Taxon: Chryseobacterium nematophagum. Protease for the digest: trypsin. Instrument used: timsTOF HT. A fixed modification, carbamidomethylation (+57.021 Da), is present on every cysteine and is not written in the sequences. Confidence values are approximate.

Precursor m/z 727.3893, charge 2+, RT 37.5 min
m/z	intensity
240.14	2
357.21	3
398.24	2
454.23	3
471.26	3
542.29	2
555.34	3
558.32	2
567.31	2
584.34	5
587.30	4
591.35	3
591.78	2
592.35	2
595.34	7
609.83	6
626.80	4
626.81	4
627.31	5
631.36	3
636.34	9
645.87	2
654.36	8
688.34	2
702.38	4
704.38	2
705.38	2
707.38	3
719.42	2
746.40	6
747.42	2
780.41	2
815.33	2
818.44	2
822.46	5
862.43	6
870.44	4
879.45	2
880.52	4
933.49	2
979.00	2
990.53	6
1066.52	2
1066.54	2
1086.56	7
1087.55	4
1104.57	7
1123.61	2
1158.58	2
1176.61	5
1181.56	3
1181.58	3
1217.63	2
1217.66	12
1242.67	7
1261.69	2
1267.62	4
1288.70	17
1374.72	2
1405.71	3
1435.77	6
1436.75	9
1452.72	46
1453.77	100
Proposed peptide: KEVNLYN(+0.98)KNLAF
Confidence: 0.99
Modifications: deamidation on N7; Molecular formula: C67H104N16O20; Precursor error: +1.9 ppm; Matched intensity: 50%; Neutral mass: 1452.764 Da; Residues whose order the peaks leave open: K1-V3
Fragment ions: b2-H2O = 240.14, b3 = 357.21, b4-NH3 = 454.23, b4 = 471.26, b5-NH3 = 567.31, b5 = 584.34, y5 = 592.35, b11-NH3^2+ = 636.34, y6 = 707.38, a6 = 719.42, b6 = 747.42, b7 = 862.43, y7 = 870.44, b8 = 990.53, b9-H2O = 1086.56, b9-NH3 = 1087.55, b9 = 1104.57, b10 = 1217.66, b11 = 1288.70, precursor = 1453.77